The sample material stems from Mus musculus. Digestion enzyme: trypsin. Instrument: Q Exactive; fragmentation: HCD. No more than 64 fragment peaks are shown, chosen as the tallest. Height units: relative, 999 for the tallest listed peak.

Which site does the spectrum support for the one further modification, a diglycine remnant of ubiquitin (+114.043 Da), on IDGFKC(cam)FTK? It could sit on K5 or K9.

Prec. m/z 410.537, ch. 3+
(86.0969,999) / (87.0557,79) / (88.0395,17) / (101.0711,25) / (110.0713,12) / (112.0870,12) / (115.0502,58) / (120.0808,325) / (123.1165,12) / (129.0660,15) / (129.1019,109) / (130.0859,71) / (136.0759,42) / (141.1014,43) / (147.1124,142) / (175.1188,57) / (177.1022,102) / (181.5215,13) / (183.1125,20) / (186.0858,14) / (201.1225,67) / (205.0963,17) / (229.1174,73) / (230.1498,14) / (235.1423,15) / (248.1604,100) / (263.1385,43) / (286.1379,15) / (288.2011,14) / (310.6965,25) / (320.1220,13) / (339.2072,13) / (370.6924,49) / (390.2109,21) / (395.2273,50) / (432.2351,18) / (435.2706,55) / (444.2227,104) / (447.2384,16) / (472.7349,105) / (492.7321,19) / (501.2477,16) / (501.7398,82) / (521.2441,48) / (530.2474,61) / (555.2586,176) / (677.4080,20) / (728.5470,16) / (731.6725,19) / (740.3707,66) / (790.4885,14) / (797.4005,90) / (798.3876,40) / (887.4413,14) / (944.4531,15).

K5 is the modified position, so the peptide reads IDGFK(gg)C(cam)FTK. Checked against y1+ at 147.1124, y2+ at 248.1604 and y4+ at 555.2586: K5 fits, no fit for K9.

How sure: 0.99
Assigned peaks: {"86.10": "Imm-L/I", "88.04": "Imm-D", "120.08": "Imm-F", "129.10": "y1-H2O+", "130.09": "y1-NH3+", "147.11": "y1+", "177.10": "int(GF-CO)", "201.12": "a2+", "205.10": "int(GF)", "229.12": "b2+", "230.15": "y2-H2O+", "248.16": "y2+", "286.14": "b3+", "320.12": "int(DGF)", "390.21": "int(FK(gg))", "395.23": "y3+", "472.73": "y6++", "492.73": "y7-NH3++", "501.25": "y7++", "555.26": "y4+", "797.40": "y5+", "944.45": "y6+"}